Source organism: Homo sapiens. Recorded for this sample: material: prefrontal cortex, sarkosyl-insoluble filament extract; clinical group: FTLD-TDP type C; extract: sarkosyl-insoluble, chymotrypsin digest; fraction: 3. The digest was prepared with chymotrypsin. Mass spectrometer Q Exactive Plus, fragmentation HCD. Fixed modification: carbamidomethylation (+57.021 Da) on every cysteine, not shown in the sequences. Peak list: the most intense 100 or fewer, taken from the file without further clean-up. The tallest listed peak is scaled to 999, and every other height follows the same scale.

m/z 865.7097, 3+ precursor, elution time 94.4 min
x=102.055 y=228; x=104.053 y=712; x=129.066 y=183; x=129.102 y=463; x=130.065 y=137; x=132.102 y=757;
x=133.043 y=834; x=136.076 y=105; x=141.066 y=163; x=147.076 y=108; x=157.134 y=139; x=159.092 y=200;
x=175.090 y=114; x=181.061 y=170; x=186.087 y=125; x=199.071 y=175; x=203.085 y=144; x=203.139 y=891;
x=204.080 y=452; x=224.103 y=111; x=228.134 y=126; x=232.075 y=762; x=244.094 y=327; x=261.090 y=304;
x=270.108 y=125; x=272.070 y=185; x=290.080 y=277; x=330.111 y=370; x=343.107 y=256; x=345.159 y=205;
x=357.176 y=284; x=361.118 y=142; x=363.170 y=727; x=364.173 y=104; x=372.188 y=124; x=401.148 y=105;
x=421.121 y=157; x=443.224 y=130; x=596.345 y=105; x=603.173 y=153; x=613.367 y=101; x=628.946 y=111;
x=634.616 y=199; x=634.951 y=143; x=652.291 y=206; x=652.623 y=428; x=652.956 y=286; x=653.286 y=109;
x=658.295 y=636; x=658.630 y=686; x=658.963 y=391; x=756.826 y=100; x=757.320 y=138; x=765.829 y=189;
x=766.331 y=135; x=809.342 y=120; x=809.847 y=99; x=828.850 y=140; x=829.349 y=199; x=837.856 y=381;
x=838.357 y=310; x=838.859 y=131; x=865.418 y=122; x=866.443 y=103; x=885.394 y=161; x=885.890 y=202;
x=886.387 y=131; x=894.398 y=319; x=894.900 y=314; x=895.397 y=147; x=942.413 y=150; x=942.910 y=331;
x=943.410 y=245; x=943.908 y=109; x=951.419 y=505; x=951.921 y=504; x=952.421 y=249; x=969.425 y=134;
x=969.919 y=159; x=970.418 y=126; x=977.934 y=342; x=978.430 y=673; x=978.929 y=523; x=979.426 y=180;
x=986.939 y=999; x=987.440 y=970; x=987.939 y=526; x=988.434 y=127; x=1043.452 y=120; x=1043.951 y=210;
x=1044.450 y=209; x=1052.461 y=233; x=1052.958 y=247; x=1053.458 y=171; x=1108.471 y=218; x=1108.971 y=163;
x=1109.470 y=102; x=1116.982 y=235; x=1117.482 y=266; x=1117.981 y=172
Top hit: QDIKKPDCDDWESGLNAMECAL
Conf.: confident
Mods: only the fixed ones | Chemical formula: C107H167N29O40S3 | Precursor mass error: -0.6 ppm | Share of listed intensity explained: 75% | Species: Homo sapiens | Residues the ladder does not order: Q1-D2, P6-E12
Peaks accounted for:
b17++ 986.939
b17++ iso1 987.440
y2+ 203.139
imm C(cam) 133.043
internal CA 232.075
y1+ 132.102
y3+ 363.170
imm M 104.053
y9+ 978.430
b17++ iso2 987.939
b16++ 951.419
b16++ iso1 951.921
internal CA-CO 204.080
b14++ 837.856
b17-H2O++ 977.934
b16-NH3++ 942.910
b2+ 244.094
b15++ 894.398
b15++ iso1 894.900
b14++ iso1 838.357
internal ME 261.090
b3+ 357.176
internal EC 290.080
b19++ iso1 1117.482
internal ECA-H2O 343.107
b16++ iso2 952.421
b18++ iso1 1052.958
b16-NH3++ iso1 943.410
b19++ 1116.982
b18++ 1052.461
imm E 102.055
b19-NH3++ 1108.471
b18-NH3++ 1043.951
b18-NH3++ iso1 1044.450
y3-H2O+ 345.159
b15-NH3++ 885.890
imm W 159.092
b14-NH3++ 829.349
b12++ 765.829
internal EC-H2O 272.070
y9+ iso1 979.426
b19++ iso2 1117.981
b18++ iso2 1053.458
b19-NH3++ iso1 1108.971
b15-H2O++ 885.394
internal MEC 421.121
internal PDCDD 603.173
b16-H2O++ 942.413
b15++ iso2 895.397
internal AM 203.085
internal ECA 361.118
b14-H2O++ 828.850
b12-NH3++ 757.320
b12++ iso1 766.331
b15-NH3++ iso1 886.387
b14++ iso2 838.859
b17++ iso3 988.434
internal LN 228.134
internal NA 186.087
internal SGLN 372.188
b13++ 809.342
b18-H2O++ 1043.452
internal AM-CO 175.090
b16-NH3++ iso2 943.908
b5-NH3+ 596.345
y3+ iso1 364.173
b19-NH3++ iso2 1109.470
b5+ 613.367
b12-H2O++ 756.826
b13++ iso1 809.847